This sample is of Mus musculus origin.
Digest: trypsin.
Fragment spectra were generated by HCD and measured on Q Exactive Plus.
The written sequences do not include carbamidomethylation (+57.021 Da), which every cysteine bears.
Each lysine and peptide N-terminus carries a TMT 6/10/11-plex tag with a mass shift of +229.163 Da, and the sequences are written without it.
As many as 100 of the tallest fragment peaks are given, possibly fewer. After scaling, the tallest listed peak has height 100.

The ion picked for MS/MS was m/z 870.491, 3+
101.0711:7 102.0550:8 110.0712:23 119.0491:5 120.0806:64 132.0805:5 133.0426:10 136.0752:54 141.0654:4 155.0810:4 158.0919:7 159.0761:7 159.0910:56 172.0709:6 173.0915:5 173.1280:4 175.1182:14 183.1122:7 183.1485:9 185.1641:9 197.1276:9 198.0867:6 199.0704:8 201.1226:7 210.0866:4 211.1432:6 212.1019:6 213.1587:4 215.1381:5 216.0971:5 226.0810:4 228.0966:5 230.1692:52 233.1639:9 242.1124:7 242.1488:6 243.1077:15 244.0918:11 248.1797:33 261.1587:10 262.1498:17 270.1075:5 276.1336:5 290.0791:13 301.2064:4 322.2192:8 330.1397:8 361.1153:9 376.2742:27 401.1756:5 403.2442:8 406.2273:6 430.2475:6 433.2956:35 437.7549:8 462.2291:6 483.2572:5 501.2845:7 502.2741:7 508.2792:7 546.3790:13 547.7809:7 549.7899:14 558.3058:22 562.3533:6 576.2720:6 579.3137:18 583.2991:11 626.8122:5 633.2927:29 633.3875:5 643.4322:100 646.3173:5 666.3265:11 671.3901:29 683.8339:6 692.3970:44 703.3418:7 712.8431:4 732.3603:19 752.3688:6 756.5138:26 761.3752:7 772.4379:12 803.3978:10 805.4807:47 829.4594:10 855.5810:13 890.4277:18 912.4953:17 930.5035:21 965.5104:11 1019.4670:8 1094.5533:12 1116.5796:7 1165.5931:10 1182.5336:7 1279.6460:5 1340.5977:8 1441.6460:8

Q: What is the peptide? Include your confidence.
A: FMALICEASGGGAFLVLPLGK
Confidence: 99%

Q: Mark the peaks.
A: 643.4322 y4; 120.0806 imm(F); 230.1692 whole tag; 805.4807 b5; 692.3970 b4; 433.2956 y2; 376.2742 y1; 756.5138 y5; 579.3137 b3; 243.1077 int(GGGA); 855.5810 y6; 546.3790 y3; 1094.5533 b7; 965.5104 b6; 1165.5931 b8; 133.0426 imm(C(cam)); 361.1153 int(CEA); 102.0550 imm(E); 322.2192 y4 2+; 508.2792 b2; 198.0867 int(ASG-H2O); 172.0709 int(GGG); 216.0971 int(ASG); 276.1336 int(GAF)